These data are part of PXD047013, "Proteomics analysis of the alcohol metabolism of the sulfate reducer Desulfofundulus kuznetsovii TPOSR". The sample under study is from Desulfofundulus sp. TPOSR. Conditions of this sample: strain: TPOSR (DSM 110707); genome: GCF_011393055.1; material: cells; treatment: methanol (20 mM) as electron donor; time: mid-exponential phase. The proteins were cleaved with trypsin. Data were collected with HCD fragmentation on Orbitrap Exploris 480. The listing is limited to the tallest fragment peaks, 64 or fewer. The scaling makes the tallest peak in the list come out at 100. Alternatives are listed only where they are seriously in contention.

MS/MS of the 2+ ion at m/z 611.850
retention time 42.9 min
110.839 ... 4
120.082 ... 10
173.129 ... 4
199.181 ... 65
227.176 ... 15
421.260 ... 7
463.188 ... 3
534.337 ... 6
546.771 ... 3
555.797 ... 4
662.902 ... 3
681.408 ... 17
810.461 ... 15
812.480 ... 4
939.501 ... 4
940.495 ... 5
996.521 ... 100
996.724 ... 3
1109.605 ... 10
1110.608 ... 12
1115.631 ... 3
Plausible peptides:
1. IIGEEFIRVF - 99%
PTMs: none
Intensity explained: 89%
Bond coverage: 7 of 9
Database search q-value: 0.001
Precursor neutral mass: 1221.685 Da
Cleavage: one end was not made by the enzyme
Order not fixed by the main ion series: R8-F10
Marked peaks: imm. F = 120.082, a2 = 199.181, b2 = 227.176, y3 = 421.260, internal GEEF = 463.188, y4 = 534.337, y5 = 681.408, y6 = 810.461, y7 = 939.501, y8 = 996.521, y9 = 1109.605, y9 13C = 1110.608